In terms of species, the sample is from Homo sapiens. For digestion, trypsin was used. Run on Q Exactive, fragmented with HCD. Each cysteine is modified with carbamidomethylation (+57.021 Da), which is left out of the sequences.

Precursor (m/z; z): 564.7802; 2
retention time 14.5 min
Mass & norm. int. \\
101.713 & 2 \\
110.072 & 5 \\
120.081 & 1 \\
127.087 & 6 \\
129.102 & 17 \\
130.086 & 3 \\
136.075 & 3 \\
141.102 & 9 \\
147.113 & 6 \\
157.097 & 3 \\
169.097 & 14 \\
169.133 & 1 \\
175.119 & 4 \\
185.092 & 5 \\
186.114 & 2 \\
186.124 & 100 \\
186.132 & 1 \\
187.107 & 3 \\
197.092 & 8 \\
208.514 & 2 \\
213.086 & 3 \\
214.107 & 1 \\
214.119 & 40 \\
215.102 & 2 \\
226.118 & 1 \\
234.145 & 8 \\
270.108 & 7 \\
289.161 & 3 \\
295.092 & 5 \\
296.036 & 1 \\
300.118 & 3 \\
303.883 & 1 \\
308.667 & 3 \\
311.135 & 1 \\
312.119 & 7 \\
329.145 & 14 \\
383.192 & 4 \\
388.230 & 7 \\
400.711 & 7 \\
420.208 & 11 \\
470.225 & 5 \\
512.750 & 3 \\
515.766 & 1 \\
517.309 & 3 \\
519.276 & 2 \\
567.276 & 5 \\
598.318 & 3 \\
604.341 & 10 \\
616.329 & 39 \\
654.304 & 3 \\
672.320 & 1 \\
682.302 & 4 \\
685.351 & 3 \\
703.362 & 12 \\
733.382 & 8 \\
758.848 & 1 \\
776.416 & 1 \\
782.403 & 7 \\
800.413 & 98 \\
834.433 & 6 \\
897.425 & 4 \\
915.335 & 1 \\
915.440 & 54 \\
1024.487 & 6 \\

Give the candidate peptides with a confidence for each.
NVDPSPVGESK (prob. 0.99)

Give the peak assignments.
a2: 186.124
y8: 800.413
y9: 915.440
b2: 214.119
y6: 616.329
y1-H2O: 129.102
b3: 329.145
y7: 703.362
y4: 420.208
b2-NH3: 197.092
y2: 234.145
y8-H2O: 782.403
y8++: 400.711
b3-NH3: 312.119
y1: 147.113
int PS: 185.092
int PSPVGE: 567.276
int PVGES: 470.225
int PVGE: 383.192
y9-H2O: 897.425
y6-H2O: 598.318
int DPS: 300.118
y1-NH3: 130.086
y6++: 308.667
y7-H2O: 685.351
int DP: 213.086
int VG: 157.097
int VD-CO: 187.107
int VD: 215.102
y5: 519.276
b3-H2O: 311.135

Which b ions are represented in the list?
b2 and b3.

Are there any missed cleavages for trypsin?
No missed sites.

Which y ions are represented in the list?
y1, y2, y4, y5, y6, y7, y8 and y9.